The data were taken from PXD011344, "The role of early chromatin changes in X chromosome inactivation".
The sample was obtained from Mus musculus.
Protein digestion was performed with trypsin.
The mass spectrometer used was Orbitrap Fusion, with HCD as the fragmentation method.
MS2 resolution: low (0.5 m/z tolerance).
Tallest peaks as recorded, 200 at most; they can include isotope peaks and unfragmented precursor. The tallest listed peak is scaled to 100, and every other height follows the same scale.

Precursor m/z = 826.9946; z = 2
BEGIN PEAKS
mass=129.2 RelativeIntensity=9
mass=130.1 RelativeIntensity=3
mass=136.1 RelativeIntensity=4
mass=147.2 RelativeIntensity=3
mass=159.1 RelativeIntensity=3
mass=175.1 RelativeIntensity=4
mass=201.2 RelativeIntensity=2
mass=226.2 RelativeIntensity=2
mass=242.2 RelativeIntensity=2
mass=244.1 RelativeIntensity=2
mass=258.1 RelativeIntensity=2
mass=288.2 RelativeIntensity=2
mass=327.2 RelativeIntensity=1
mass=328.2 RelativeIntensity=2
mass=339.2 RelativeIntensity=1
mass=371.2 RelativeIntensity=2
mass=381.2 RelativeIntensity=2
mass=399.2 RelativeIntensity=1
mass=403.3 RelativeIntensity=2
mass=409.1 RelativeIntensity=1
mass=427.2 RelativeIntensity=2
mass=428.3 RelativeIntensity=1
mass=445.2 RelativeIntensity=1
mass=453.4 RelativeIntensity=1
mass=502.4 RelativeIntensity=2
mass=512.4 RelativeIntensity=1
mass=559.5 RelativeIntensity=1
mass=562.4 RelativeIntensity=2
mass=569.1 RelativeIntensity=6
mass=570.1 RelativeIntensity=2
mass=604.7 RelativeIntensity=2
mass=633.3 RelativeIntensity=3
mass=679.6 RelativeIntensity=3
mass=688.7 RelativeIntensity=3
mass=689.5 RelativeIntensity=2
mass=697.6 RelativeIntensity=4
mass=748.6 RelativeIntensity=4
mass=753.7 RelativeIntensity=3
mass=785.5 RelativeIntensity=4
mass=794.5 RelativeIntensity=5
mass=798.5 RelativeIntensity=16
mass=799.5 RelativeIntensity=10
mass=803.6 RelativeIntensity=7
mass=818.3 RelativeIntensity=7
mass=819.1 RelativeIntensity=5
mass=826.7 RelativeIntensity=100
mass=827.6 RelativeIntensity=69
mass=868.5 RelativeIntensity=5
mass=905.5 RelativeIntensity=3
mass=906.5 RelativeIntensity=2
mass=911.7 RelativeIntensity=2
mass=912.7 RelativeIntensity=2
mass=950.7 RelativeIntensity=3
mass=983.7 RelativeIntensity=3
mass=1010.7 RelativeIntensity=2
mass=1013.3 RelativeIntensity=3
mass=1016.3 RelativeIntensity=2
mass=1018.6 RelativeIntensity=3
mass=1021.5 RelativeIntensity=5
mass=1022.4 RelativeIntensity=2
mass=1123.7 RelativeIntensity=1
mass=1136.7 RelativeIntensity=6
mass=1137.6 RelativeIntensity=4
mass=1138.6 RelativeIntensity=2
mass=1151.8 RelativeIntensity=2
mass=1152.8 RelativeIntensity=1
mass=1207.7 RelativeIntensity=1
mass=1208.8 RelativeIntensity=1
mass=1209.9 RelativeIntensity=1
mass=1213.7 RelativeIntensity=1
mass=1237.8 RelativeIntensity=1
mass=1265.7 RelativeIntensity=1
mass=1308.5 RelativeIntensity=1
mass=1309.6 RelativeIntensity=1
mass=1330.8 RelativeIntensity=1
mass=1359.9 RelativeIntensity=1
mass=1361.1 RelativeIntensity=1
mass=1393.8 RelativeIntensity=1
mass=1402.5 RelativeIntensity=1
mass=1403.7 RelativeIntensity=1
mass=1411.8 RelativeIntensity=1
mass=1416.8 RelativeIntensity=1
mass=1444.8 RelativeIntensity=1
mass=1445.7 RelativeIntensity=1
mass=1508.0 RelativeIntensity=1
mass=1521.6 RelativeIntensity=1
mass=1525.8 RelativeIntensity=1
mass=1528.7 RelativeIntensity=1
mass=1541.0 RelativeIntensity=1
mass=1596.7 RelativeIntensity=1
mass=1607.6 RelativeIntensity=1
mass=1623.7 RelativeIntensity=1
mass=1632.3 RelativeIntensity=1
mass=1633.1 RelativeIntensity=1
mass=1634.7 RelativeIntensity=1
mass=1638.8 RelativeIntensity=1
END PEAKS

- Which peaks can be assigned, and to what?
  129.2 → y1-H2O
147.2 → y1
242.2 → b2
371.2 → y3-NH3
381.2 → b3-NH3
502.4 → y4
785.5 → y7
818.3 → precursor-H2O^2
868.5 → b7
1123.7 → a10
1151.8 → b10
1152.8 → b10 isotope
1265.7 → b11

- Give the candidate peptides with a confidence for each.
  KLRQNLDGLLNQLK
Probability: 99%
Not ruled out: none found

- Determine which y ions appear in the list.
  y1, y4 and y7.